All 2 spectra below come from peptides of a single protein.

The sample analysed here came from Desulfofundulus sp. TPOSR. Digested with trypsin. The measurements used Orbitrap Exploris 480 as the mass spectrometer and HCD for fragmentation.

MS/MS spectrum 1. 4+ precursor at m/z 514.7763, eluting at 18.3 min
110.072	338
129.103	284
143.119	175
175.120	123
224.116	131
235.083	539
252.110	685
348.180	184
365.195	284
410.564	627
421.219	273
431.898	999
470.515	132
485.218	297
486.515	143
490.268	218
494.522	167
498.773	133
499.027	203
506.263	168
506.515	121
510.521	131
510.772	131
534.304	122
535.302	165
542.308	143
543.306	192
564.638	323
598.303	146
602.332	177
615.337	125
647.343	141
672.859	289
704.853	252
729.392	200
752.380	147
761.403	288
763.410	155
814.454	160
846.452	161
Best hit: NHLGLIDERAGKGPIYM(ox)R (confidence 99%)
Annotated peaks: 175.12 y1, 485.22 y3, 598.30 y4, 348.18 y5^2+, 752.38 y6, 647.34 y11^2+, 431.90 y11^3+, 704.85 y12^2+, 761.40 y13^2+, 846.45 y15^2+, 564.64 y15^3+, 602.33 y16^3+, 252.11 b2, 365.20 b3, 535.30 b5, 763.41 b7, 421.22 y3-CH4SO, 534.30 y4-CH4SO, 814.45 y15-CH4SO^2+, 235.08 b2-NH3, 672.86 b13-NH3^2+, 224.12 a2, 498.77 p-CH4SO^4+, 510.52 p-NH3^4+, 110.07 Imm-H, 499.03 p-CH4SO^4+ isotope, 510.77 p-NH3^4+ isotope

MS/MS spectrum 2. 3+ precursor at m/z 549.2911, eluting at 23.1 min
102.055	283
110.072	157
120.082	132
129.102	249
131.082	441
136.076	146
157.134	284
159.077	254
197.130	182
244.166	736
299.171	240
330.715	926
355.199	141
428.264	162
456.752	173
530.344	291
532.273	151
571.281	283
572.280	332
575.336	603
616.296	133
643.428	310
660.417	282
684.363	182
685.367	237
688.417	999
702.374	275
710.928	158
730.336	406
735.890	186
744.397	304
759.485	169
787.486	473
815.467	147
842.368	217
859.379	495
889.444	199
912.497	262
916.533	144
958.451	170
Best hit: SAIRFIVENNEEPK (confidence 99%)
Annotated peaks: 244.17 y2, 616.30 y5, 730.34 y6, 859.38 y7, 958.45 y8, 744.40 y12^2+, 159.08 b2, 428.26 b4, 575.34 b5, 688.42 b6, 787.49 b7, 916.53 b8, 129.10 y1-H2O, 355.20 y3-H2O, 735.89 y12-NH3^2+, 131.08 a2, 660.42 a6, 759.49 a7, 530.34 internal IRFI, 102.06 Imm-E, 120.08 Imm-F

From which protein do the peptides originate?
Adenylylsulfate reductase subunit A (SAMN02745219_03058, A0A1M6L506, Desulfofundulus thermosubterraneus).

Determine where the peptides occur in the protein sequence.
NHLGLIDERAGKGPIYMR (303-320), SAIRFIVENNEEPK (449-462).

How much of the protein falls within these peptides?
32 of the 627 residues, or 5%.